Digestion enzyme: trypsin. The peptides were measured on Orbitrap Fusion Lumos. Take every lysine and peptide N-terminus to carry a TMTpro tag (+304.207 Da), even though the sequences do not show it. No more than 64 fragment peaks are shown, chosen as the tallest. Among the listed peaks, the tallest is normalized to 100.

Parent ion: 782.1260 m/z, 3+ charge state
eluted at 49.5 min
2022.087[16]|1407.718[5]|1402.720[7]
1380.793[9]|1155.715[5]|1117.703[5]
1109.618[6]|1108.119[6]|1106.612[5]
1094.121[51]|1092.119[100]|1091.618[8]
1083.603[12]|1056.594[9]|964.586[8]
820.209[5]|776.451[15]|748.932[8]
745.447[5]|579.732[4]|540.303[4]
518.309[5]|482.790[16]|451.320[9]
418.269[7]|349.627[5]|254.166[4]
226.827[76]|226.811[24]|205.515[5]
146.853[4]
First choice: TNELKADEERVK (90%)
Modifications: only the fixed ones
Elemental formula: C83[13C]21H177N21[15N]6O32
Calculated monoisotopic mass: 2343.3580 Da
Intensity explained: 13%
Stretches of unproven order: T1-A6, E9-V11
Peak labels: 451.320 is y1 +K; 418.269 is y4(2+) +ERV; 482.790 is y5(2+) +E; 540.303 is y6(2+) +D; 1380.793 is b7; 776.451 is parent-NH3(3+)